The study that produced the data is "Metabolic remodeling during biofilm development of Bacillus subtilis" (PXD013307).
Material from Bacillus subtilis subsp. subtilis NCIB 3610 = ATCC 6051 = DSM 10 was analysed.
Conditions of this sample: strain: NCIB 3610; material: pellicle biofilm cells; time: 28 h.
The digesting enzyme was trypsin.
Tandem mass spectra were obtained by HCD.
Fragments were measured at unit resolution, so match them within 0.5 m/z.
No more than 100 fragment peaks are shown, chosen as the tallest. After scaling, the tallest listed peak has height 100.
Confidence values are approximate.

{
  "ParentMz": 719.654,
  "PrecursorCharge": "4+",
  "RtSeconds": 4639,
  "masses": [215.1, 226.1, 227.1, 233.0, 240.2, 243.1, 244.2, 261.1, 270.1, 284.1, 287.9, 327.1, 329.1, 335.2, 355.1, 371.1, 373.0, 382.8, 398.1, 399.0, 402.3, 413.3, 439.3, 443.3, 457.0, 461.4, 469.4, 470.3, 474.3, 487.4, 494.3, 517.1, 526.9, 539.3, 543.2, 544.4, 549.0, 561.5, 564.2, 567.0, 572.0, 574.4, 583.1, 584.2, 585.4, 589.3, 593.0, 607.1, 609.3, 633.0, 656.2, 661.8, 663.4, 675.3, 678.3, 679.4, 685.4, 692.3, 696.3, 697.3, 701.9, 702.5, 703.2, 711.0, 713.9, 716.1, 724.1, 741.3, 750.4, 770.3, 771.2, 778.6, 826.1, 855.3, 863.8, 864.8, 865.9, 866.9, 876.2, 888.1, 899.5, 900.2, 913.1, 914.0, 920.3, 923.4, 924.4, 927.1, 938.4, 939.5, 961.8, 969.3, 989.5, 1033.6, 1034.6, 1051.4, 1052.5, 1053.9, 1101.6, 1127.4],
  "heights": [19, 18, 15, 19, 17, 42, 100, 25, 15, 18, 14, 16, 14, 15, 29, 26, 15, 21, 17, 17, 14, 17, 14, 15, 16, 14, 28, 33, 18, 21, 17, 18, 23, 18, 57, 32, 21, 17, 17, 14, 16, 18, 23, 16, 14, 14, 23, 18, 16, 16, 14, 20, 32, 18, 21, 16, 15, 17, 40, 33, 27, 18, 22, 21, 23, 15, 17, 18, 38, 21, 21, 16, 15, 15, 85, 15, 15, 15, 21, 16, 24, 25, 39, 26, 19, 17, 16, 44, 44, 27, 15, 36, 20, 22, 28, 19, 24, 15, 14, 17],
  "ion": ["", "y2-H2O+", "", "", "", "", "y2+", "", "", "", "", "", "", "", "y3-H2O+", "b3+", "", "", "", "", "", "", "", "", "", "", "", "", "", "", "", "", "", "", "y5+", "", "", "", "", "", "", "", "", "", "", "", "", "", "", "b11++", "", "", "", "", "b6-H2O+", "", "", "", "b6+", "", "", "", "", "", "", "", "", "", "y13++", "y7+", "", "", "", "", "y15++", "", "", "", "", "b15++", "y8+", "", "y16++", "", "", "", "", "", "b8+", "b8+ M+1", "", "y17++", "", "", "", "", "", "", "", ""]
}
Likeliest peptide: EKIEPVIEIVNIAK[+70.0419]QAMENLGIEPK
Estimated confidence: 60%
Measured neutral mass: 2874.587 Da